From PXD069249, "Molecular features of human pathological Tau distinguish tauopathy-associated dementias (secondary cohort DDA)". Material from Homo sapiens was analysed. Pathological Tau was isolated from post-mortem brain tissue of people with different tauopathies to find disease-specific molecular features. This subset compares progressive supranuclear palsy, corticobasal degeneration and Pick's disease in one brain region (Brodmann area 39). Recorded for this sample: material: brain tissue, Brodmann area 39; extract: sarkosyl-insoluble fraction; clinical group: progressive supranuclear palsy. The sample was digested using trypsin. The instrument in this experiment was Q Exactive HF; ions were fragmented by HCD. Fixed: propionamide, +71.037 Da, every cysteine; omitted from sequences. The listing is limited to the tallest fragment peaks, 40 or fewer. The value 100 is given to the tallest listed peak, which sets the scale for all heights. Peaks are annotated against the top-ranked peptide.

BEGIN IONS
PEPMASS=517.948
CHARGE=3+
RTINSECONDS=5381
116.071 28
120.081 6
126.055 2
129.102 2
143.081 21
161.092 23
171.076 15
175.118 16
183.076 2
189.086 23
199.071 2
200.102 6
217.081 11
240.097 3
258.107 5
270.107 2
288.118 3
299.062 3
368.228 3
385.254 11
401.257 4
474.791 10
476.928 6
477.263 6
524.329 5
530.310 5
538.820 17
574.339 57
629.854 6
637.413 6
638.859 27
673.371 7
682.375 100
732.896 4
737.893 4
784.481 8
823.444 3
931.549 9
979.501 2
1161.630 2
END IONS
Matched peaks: 682.375 (y11++), 574.339 (y9++), 638.859 (y10++), 189.086 (b2), 161.092 (a2), 538.820 (y8++), 175.118 (y1), 171.076 (b2-H2O), 217.081 (int. SE), 385.254 (y3), 474.791 (y7++), 931.549 (y7-NH3), 784.481 (y6-NH3), 673.371 (y11-H2O++), 637.413 (y5-NH3), 200.102 (int. AQ), 629.854 (y10-H2O++), 120.081 (immonium F), 530.310 (y8-NH3++), 524.329 (y4-NH3), 258.107 (b3-H2O), 732.896 (y12++), 401.257 (y6++), 288.118 (int. SEA), 368.228 (y3-NH3), 199.071 (int. SE-H2O), 270.107 (int. SEA-H2O)
Interpretation: STSEAQFFLRPLR
Est. probability: 99%
Molecular formula: C70H110N20O20
Calculated mass: 1550.8205 Da
Share of listed intensity explained: 82%
Bonds covered: 9 of 12
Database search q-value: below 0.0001
Protein: Contactin-associated protein 1 (CNTNAP1, P78357)
Position in protein: 765-777
Taxon: Homo sapiens
Neutral mass: 1550.822 Da
Residues whose order the peaks leave open: F8-R10, P11-L12